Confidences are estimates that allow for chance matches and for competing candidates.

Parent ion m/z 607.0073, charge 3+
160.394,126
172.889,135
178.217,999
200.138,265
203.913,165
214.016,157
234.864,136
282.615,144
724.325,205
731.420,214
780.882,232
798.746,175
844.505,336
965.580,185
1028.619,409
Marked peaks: 200.14 = a(2); 731.42 = y(5); 844.51 = y(6); 1028.62 = y(8)
Assignment: NLVDSYVAIINK(gg)SIR
Match probability: 0.60
Runners-up: none found
Observed mass: 1818.000 Da

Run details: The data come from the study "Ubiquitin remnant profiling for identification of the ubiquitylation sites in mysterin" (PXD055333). The sample analysed here came from Homo sapiens. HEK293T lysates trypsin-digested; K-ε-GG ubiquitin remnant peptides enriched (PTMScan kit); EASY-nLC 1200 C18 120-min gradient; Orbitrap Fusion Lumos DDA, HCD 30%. Experimental condition: strain: HEK293T; material: cells; genotype: mysterin wild type overexpression; extract: K-ε-GG ubiquitin remnant peptide enrichment. Proteins were subjected to digestion with trypsin. Fragmentation: HCD; instrument: Orbitrap Fusion Lumos.